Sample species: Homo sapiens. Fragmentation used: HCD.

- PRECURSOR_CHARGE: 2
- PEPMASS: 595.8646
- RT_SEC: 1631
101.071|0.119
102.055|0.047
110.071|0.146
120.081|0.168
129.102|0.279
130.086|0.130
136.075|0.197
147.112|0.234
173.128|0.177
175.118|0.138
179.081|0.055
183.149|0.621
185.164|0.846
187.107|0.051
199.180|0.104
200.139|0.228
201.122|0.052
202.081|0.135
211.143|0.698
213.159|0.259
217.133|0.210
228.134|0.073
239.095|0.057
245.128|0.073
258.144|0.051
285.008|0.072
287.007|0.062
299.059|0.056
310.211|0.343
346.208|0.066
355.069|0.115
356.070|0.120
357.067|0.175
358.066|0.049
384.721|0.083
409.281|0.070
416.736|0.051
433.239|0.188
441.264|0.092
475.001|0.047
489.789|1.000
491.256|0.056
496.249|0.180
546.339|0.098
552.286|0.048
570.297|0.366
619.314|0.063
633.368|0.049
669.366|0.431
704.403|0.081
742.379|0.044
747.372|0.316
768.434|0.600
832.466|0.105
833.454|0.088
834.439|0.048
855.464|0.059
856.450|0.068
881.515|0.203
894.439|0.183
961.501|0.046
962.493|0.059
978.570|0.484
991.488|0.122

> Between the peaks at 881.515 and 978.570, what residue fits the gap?
Difference 97.055, in line with proline (P) (residue mass 97.053).

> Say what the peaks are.
489.79 = y9^2+, 185.16 = a2, 211.14 = int. IP, 183.15 = int. IP-28, 768.43 = y7, 978.57 = y9, 669.37 = y6, 570.30 = y5, 310.21 = b3, 129.10 = y1-18, 213.16 = b2, 147.11 = y1, 881.52 = y8, 433.24 = y4, 110.07 = H immonium, 130.09 = y1-17, 101.07 = Q immonium, 546.34 = int. PLVVH, 441.26 = y8^2+, 384.72 = y7^2+, 409.28 = int. PLVV, 346.21 = y3, 258.14 = y2-17, 633.37 = int. PLVVHS, 552.29 = y5-18

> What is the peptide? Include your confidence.
VIPLVVHSAQK - 0.99

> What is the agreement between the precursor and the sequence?
Error -3.1 ppm vs. calculated m/z 595.8664.